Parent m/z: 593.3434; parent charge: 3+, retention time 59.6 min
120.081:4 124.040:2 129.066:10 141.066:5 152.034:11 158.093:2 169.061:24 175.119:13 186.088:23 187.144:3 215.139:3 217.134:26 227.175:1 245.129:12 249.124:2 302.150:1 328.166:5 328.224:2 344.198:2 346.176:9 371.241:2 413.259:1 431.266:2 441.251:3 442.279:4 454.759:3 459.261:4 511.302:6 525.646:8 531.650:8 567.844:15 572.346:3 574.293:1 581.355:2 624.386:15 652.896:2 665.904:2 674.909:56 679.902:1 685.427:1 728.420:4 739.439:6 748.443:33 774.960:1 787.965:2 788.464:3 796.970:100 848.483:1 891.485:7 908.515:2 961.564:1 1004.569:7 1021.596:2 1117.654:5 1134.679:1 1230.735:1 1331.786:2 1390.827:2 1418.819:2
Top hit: GQPFTIILYFRAPVR (99%)
Modified residues: none
Share of listed intensity explained: 88%
Species: Homo sapiens
Neutral mass: 1777.008 Da
Order taken from the database: G1-Q2, Y9-R11, P13-V14
Fragment ions: y1 175.119, y3 371.241, y4 442.279, y7 908.515, y7++ 454.759, y8 1021.596, y8++ 511.302, y9 1134.679, y9++ 567.844, y10++ 624.386, y11++ 674.909, y12++ 748.443, y13++ 796.970, y13+++ 531.650, b2 186.088, y5-NH3 581.355, y6-NH3 728.420, y7-NH3 891.485, y8-NH3 1004.569, y9-NH3 1117.654, y10-NH3 1230.735, y11-NH3 1331.786, y11-H2O++ 665.904, y12-H2O++ 739.439, y13-H2O++ 787.965, y13-NH3++ 788.464, b2-NH3 169.061, a2 158.093, int. TI-CO 187.144, int. TI 215.139, int. PF-CO 217.134, int. II 227.175, int. PF 245.129, int. FT 249.124, int. PFT-H2O 328.166, int. TII 328.224, int. PFT 346.176, int. PFTI 459.261, int. PFTII 572.346, int. PFTIIL 685.427, imm. F 120.081

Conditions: The sample comes from Homo sapiens. The digestion used trypsin. The experiment used HCD for fragmentation.